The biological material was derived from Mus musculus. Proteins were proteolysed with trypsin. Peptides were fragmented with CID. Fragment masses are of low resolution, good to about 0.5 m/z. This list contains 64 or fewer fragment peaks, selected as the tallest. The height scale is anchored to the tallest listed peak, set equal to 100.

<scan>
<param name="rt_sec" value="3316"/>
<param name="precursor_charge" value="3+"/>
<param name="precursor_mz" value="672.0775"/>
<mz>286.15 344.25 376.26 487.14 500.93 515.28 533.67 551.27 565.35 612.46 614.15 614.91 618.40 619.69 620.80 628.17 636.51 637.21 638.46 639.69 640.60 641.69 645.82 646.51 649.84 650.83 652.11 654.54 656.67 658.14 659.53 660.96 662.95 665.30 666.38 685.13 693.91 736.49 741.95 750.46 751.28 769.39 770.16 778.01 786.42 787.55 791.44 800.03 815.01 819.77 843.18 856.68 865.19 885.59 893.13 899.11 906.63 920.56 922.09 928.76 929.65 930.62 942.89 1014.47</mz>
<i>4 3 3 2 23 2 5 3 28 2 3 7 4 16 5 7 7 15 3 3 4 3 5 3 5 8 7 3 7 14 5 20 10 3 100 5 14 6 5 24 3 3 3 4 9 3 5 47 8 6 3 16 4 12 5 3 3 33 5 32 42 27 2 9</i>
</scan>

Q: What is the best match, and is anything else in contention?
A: [TMT6plex]-RK[TMT6plex]QEEVSAIVIQR - 99%

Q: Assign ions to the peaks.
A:
500.93,b(4)²⁺ or b(9)³⁺
515.28,y(4)
565.35,b(5)²⁺
614.91,b(6)²⁺
636.51,y(11)²⁺
658.14,b(7)²⁺
666.38,precursor-H2O³⁺
693.91,b(8)²⁺
750.46,b(9)²⁺
786.42,y(7)
787.55,y(7) M+1
800.03,b(10)²⁺
815.01,y(12)²⁺
856.68,b(11)²⁺
885.59,y(8)
920.56,b(12)²⁺
1014.47,y(9)

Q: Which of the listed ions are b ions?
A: b5, b6, b7, b8, b9, b10, b11 and b12.

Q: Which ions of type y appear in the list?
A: y4, y7, y8, y9, y11 and y12.